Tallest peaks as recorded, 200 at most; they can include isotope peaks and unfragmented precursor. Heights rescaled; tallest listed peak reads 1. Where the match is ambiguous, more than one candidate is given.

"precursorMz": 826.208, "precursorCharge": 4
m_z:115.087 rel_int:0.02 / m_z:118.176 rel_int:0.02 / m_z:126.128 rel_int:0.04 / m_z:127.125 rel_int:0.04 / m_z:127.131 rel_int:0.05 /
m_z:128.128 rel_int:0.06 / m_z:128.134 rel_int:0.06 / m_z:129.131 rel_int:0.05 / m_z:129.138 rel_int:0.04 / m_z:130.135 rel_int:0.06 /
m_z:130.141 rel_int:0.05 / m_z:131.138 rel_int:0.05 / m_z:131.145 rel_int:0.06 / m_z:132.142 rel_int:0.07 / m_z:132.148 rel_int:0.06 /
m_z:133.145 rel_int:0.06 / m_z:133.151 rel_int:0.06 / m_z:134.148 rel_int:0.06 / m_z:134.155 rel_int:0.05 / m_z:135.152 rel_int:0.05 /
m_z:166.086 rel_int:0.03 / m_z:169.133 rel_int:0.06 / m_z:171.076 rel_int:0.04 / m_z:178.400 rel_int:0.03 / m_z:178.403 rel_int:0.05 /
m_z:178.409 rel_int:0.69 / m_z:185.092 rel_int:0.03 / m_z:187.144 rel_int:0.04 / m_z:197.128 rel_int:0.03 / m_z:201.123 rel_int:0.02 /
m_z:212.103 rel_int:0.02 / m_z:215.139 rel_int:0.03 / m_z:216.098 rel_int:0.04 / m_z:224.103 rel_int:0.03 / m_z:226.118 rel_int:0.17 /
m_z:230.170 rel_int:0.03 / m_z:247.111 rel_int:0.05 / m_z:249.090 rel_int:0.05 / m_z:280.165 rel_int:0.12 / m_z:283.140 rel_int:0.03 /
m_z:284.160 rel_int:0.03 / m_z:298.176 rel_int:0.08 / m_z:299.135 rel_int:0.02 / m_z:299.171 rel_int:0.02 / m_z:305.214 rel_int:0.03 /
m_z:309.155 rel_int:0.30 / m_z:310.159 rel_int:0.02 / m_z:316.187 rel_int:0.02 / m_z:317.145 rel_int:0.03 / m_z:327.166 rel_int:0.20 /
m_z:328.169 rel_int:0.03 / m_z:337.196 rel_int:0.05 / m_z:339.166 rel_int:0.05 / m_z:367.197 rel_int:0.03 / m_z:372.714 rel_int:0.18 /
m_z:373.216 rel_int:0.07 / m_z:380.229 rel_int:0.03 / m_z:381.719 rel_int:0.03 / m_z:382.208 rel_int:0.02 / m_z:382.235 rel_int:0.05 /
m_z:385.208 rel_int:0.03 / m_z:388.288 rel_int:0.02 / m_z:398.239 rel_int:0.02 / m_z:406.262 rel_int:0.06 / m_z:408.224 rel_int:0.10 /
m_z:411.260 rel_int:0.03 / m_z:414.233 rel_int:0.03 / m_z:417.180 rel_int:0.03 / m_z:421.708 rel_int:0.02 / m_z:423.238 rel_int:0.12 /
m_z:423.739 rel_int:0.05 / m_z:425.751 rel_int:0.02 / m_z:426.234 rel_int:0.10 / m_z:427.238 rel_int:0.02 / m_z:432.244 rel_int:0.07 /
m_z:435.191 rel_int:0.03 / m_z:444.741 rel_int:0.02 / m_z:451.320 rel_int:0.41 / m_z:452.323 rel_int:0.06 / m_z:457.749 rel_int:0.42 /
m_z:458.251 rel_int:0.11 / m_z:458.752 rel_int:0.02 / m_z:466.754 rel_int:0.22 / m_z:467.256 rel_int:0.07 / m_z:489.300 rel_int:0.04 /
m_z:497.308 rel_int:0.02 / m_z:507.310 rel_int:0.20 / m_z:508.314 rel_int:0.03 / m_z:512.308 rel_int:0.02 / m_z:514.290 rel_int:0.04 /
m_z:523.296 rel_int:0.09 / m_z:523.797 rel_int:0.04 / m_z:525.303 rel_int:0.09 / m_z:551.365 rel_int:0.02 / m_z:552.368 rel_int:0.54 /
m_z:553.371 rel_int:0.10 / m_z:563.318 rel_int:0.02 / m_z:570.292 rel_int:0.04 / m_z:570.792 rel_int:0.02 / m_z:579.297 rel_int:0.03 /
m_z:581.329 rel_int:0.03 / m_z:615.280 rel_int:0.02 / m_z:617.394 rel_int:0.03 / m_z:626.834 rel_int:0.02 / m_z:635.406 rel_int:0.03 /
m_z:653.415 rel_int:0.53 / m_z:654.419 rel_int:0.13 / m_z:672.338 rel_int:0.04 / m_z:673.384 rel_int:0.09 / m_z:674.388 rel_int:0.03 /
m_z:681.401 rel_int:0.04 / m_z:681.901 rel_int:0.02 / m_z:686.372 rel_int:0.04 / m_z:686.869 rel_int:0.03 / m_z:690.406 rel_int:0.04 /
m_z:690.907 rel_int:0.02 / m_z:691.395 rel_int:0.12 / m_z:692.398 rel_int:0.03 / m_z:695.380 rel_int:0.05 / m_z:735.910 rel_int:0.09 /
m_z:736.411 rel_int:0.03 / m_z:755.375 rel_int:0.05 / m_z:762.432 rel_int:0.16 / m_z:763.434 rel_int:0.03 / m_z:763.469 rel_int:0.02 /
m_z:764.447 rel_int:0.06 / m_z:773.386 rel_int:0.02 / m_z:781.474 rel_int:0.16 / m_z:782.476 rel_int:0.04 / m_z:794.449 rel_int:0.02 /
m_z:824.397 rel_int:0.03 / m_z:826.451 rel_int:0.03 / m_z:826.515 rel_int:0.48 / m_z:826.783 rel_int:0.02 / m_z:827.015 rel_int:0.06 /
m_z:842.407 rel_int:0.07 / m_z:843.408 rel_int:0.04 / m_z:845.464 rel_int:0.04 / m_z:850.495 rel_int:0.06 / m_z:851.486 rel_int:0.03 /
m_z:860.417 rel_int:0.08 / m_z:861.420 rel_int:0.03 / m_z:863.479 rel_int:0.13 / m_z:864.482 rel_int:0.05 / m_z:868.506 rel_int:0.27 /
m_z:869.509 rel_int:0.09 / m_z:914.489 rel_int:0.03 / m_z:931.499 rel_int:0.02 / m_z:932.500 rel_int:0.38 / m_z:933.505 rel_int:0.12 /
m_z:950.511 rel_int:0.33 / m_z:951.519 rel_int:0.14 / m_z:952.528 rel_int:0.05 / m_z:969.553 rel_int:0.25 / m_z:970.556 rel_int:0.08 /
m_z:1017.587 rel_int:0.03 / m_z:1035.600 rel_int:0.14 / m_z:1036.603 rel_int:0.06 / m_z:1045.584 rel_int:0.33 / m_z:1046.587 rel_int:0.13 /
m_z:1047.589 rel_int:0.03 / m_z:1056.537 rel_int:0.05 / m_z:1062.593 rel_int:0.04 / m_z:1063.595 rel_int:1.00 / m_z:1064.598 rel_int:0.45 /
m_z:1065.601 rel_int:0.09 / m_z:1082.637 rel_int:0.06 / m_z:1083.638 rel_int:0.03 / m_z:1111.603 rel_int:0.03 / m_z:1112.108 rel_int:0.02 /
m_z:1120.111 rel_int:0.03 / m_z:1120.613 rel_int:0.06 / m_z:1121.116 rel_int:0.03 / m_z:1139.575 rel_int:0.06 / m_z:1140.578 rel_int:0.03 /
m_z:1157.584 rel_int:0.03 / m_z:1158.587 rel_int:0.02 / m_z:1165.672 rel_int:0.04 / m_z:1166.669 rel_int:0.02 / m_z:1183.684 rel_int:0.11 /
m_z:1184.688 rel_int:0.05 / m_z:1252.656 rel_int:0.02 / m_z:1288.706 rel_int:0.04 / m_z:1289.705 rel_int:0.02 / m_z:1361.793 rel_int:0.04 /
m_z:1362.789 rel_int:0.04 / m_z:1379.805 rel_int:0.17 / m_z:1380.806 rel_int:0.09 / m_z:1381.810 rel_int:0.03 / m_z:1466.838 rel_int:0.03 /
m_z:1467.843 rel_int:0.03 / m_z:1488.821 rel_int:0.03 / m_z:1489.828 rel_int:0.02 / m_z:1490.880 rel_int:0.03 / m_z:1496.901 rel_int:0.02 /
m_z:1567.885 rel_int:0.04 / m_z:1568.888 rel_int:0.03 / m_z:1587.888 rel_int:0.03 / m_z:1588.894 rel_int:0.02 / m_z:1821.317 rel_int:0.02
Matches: {"[TMTpro]-TTPSATSLPQTVVM[Oxidation]TSPVTLTSQTTK[TMTpro]": "99%"}
Mods: a TMTpro tag on the N-terminus, oxidation on M14 and a TMTpro tag on K26
Molecular formula: C130[13C]14H247N31[15N]4O49S
Monoisotopic mass: 3300.7984 Da
Matched intensity: 70%
Cleavages seen: 21 of 25
Protein: Cyclic AMP-dependent transcription factor ATF-1 (ATF1, P18846)
Position in protein: 183-208
Fragment matches: b8 (1063.595), y2 (552.368), y3 (653.415), b8+i (1064.598), y1 (451.320), b7-H2O (932.500), b8-H2O (1045.584), b7 (950.511), internal PQT-H2O (309.155), y5 (868.506), y6 (969.553), internal PQT (327.166), b2 (507.310), internal PQ (226.118), y10 (1379.805), y4 (781.474), b5 (762.432), a8 (1035.600), b7+i (951.519), b8-H2O+i (1046.587), y3+i (654.419), b6 (863.479), b4 (691.395), b7-H2O+i (933.505), internal SLP-H2O (280.165), y8 (1183.684), y2+i (553.371), internal SLPQ (426.234), y5+i (869.509), b8+2i (1065.601), y10+i (1380.806), internal PQTVV (525.303), b4-H2O (673.384), y6+i (970.556), internal SLP (298.176), reporter ion (132.142), y7 (1082.637), y4-NH3 (764.447), reporter ion (128.134), reporter ion (133.151), reporter ion (133.145), y5-H2O (850.495), y18²⁺+i (1120.613), a8+i (1036.603), reporter ion (132.148), internal PV-CO (169.133), reporter ion (128.128), reporter ion (134.148), y1+i (452.323), b1 (406.262), reporter ion (131.145), reporter ion (130.135), y8+i (1184.688), b6+i (864.482), reporter ion (129.131), reporter ion (130.141), reporter ion (135.152), reporter ion (131.138), b7+2i (952.528), reporter ion (127.131), y4-H2O²⁺ (382.235), internal M[Oxidation]T (249.090), reporter ion (134.155), internal VM[Oxidation] (247.111), y4+i (782.476), reporter ion (126.128), y10-H2O²⁺ (681.401), b10 (1288.706), b2-H2O (489.300), reporter ion (127.125), reporter ion (129.138), y10-H2O (1361.793), y10²⁺ (690.406), y8-H2O (1165.672), internal TL-CO (187.144), internal SQ (216.098), b6-H2O (845.464), y10-H2O+i (1362.789), internal PQTVVM[Oxidation] (672.338), y12 (1567.885), internal TSQ (317.145), b4+i (692.398), y10+2i (1381.810), internal PS (185.092), y5-NH3 (851.486), y11 (1466.838), b13 (1587.888), internal PQT+i (328.169), internal TL (215.139), b5+i (763.434), b8-H2O+2i (1047.589), y3-H2O (635.406), internal PV (197.128), y11+i (1467.843), y7+i (1083.638), b2+i (508.314), internal VM[Oxidation]TS (435.191), y18²⁺ (1120.111), y18²⁺+2i (1121.116), internal PVTL (411.260), internal SPV (284.160), cleaved tag (305.214), b12 (1488.821), y18-NH3²⁺ (1111.603), internal TSPV (385.208), b4-H2O+i (674.388), y12+i (1568.888), internal TLT (316.187), internal PQT-H2O+i (310.159), y10-H2O²⁺+i (681.901), b10+i (1289.705), internal PVTLT (512.308), y5-H2O²⁺ (425.751), internal SLPQ+i (427.238), b12+i (1489.828), b13+i (1588.894), y4-H2O (763.469), y8-H2O+i (1166.669), y10²⁺+i (690.907), internal TSQ-H2O (299.135), y18-NH3²⁺+i (1112.108), internal SL (201.123)

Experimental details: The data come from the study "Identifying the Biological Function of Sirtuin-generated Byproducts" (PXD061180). Taxon: Homo sapiens. The enzyme used for digestion was trypsin. Instrument: Orbitrap Fusion Lumos; fragmentation: HCD.